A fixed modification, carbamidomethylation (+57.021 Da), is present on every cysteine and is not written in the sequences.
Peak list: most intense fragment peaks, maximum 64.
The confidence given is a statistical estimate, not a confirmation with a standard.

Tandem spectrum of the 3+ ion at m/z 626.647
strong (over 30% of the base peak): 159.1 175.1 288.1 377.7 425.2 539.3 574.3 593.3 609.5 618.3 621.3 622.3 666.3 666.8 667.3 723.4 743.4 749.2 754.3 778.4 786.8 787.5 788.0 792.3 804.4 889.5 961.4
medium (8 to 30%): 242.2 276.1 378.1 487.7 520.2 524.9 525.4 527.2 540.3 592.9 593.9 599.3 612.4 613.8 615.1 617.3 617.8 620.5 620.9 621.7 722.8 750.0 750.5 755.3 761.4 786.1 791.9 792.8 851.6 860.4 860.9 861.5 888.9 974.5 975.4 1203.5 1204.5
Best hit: TGFGALKNDGYSQNHLR
P(correct): 0.99
Modifications: none
Chemical formula: C81H124N26O26
Matched intensity: 39%
Cleavages seen: 14 of 16
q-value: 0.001
Ions assigned: 159.1 = b2 | 175.1 = y1 | 288.1 = y2 | 377.7 = y6^2 | 425.2 = y3 | 487.7 = y8^2 | 524.9 = y14^3 or b15-18^3 | 539.3 = y4 | 540.3 = y4 isotope | 620.9 = p-18^3 | 666.3 = y11^2 | 667.3 = y5 | 722.8 = y12^2 | 754.3 = y6 | 755.3 = y6 isotope | 786.8 = y14^2 | 860.4 = y15^2 | 888.9 = y16^2 | 961.4 = b10 | 974.5 = y8 | 1203.5 = y10 | 1204.5 = y10 isotope

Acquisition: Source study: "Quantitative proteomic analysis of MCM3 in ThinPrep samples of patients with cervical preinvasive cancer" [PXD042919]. Origin (species): Homo sapiens. Conditions of this sample: material: cervical cytology cells (ThinPrep liquid-based sample); method: Orbitrap Fusion Lumos, DDA. Digestion was done with trypsin. Fragment tolerance: 0.5 m/z.